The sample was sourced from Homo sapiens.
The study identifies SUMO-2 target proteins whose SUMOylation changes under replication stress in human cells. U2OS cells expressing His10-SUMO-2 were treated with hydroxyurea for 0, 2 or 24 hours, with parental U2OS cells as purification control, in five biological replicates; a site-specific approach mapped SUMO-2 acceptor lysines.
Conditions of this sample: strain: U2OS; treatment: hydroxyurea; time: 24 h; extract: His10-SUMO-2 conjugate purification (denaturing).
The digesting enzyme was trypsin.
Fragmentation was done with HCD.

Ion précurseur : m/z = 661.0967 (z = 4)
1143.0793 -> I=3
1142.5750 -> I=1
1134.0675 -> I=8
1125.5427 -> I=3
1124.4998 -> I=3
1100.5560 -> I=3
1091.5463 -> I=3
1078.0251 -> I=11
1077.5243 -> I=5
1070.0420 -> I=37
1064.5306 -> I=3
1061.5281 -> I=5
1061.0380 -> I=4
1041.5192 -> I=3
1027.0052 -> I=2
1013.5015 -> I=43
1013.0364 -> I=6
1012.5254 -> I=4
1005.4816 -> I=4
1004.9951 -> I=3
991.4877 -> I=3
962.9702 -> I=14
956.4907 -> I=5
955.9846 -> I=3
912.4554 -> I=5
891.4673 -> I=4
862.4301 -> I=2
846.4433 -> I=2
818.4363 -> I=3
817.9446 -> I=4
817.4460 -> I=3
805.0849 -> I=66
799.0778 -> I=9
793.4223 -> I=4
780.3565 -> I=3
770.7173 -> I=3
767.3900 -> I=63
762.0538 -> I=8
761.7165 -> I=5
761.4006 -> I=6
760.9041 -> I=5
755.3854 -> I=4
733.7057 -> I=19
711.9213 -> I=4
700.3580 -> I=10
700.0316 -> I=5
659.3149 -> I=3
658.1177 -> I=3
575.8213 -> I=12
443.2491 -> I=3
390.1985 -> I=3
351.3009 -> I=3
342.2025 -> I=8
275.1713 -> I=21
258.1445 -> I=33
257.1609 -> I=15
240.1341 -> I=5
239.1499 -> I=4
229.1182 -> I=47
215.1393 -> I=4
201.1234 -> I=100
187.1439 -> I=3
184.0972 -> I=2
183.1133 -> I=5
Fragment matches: [(275.1713, "y2+"), (390.1985, "y3+"), (780.3565, "y6+"), (733.7057, "y18+++"), (767.3900, "y19+++"), (805.0849, "y20+++"), (229.1182, "b2+"), (342.2025, "b3+"), (443.2491, "b4+"), (257.1609, "y2-H2O+"), (258.1445, "y2-NH3+"), (1091.5463, "y18-NH3++"), (201.1234, "a2+"), (187.1439, "internal-LT-CO"), (215.1393, "internal-LT")]
Call: DLLTTTSERIIAYLRDFNEDQK
P(correct): 90%
Formula: C115H185N31O40
Calculated monoisotopic mass: 2640.3395 Da
Error: +6.9 ppm
Backbone bonds with an ion: 6 of 21
Observed mass: 2640.358 Da